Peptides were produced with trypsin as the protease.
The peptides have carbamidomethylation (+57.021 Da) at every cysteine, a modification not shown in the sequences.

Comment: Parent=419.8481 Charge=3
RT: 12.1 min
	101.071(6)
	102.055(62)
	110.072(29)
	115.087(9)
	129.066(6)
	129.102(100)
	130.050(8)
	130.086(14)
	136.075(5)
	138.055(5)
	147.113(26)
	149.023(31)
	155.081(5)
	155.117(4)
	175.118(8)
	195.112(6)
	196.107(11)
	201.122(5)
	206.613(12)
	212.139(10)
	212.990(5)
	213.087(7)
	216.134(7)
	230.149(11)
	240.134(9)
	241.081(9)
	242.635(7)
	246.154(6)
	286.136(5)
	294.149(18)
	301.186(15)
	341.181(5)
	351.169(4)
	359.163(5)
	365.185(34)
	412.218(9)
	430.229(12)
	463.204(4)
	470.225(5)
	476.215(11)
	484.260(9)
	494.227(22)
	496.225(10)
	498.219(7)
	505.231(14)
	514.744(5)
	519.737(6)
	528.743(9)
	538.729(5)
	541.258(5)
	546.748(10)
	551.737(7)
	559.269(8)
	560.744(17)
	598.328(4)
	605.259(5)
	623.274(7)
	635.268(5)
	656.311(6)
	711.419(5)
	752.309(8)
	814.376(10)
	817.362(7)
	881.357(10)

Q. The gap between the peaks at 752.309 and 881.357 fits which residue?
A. A gap of 129.048 fits glutamate (E), residue mass 129.043.

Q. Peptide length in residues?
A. A total of 10 residues.

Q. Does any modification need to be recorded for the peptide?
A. Yes, specifically oxidation on M1 and oxidation on M9.

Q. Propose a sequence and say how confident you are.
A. M[+15.9949]TKEEEEAM[+15.9949]K
P(correct): 99%

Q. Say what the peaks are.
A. [(102.055, "immonium E"), (129.102, "y1-18"), (130.086, "y1-17"), (147.113, "y1"), (230.149, "y2-64"), (294.149, "y2"), (301.186, "y3-64"), (365.185, "y3"), (430.229, "y4-64"), (476.215, "y4-18"), (494.227, "y4"), (496.225, "y8-18^2"), (505.231, "y8^2"), (546.748, "y9-18^2"), (559.269, "y5-64"), (605.259, "y5-18"), (623.274, "y5"), (635.268, "b5"), (752.309, "y6"), (817.362, "y7-64"), (881.357, "y7")]